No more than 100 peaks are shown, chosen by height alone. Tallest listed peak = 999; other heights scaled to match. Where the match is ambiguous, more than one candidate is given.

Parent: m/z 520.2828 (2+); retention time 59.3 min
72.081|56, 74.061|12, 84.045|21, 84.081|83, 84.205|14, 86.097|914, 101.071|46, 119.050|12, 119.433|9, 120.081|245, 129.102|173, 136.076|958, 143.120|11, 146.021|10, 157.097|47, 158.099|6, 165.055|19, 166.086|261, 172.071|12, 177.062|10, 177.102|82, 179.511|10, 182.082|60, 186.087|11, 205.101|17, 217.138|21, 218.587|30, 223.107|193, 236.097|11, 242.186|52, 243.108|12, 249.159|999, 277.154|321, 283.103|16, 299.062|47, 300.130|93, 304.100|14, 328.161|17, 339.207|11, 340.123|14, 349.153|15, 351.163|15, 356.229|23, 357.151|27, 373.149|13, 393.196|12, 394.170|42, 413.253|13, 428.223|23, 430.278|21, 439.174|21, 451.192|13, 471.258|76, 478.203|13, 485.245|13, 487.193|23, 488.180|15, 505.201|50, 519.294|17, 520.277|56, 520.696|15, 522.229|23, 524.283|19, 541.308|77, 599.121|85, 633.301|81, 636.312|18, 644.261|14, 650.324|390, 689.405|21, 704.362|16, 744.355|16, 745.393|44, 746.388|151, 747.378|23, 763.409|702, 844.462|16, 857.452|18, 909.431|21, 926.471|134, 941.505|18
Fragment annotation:
- 249.159: a2
- 136.076: imm Y
- 86.097: imm L/I
- 763.409: y7
- 650.324: y6
- 277.154: b2
- 166.086: y1
- 120.081: imm F
- 223.107: y2
- 746.388: y7-NH3
- 926.471: y8
- 300.130: int. NGQ
- 84.081: imm K-NH3
- 633.301: y6-NH3
- 242.186: int. IK
- 505.201: y5-NH3
- 101.071: imm Q
- 357.151: int. NGQG
- 522.229: y5
- 356.229: int. IKN
- 428.223: int. KNGQ
- 84.045: imm Q-NH3
- 857.452: b8-NH3
- 519.294: int. YIKN
- 351.163: y3
- 413.253: int. IKNG
- 172.071: int. NG
- 243.108: int. GQG
- 186.087: int. GQ
Hits:
1. LYIKNGQGF, probability 99%
Mods: none
Calculated monoisotopic mass: 1038.5498 Da
Mass error: +1.2 ppm
Matched intensity: 80%

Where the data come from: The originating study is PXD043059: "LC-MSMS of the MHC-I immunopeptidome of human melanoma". Sample organism: Homo sapiens. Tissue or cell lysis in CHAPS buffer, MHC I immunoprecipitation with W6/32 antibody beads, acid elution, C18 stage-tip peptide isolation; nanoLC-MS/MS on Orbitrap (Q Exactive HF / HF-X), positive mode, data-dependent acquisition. Sample conditions: extract: MHC class I immunoprecipitated peptides. The samples were not digested with a protease.